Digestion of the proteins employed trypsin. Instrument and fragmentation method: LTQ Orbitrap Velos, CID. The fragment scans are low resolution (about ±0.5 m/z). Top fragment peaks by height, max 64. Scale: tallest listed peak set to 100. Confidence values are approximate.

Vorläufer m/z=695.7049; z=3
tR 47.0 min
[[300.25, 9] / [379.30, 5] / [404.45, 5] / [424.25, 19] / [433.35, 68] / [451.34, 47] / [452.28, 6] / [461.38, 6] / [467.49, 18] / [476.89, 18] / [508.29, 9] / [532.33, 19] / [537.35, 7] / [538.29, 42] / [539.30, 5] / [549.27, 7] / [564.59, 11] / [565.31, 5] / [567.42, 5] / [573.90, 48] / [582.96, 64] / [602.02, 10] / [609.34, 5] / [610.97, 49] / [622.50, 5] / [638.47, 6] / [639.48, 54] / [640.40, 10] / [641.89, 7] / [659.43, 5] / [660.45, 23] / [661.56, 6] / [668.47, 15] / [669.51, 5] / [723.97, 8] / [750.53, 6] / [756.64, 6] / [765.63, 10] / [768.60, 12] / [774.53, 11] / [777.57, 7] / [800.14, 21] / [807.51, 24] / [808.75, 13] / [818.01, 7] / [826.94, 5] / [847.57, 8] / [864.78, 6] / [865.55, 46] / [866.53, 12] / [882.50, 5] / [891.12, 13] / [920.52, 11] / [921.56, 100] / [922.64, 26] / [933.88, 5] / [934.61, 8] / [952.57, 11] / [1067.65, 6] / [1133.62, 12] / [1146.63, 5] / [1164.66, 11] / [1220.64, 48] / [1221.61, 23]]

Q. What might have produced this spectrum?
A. (itraq8)-QVQFNPDSPETSK(itraq8)
Reliability: high, 99%

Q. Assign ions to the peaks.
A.
| m/z | ion |
|---|---|
| 921.56 | b5 |
| 582.96 | y8++ |
| 639.48 | y3 |
| 610.97 | b8++ |
| 573.90 | y8-H2O++ |
| 1220.64 | b8 |
| 451.34 | y1 |
| 865.55 | y5 |
| 538.29 | y2 |
| 922.64 | b5 M+1 |
| 807.51 | b4 |
| 660.45 | b3 |
| 1221.61 | b8 M+1 |
| 532.33 | b2 |
| 476.89 | y6++ |
| 1133.62 | b7 |
| 768.60 | y4 or y11-H2O++ |
| 866.53 | y5 M+1 |
| 774.53 | b11++ |
| 952.57 | y6 |
| 1164.66 | y8 |
| 765.63 | b11-H2O++ |
| 602.02 | b8-H2O++ |
| 640.40 | y3 M+1 |
| 723.97 | b10++ |
| 847.57 | y5-H2O |
| 934.61 | y6-H2O |
| 777.57 | y11++ |
| 452.28 | y1 M+1 |
| 750.53 | y4-H2O |
| 1067.65 | y7 |
| 661.56 | b3 M+1 |
| 539.30 | y2 M+1 |
| 826.94 | y12++ |
| 659.43 | b9++ |
| 567.42 | b7++ |
| 622.50 | y3-NH3 |
| 1146.63 | y8-H2O |

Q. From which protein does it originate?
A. mitogen-activated protein kinase kinase kinase (Map3k2, F1M9D0, Rattus norvegicus), residues 386 to 398.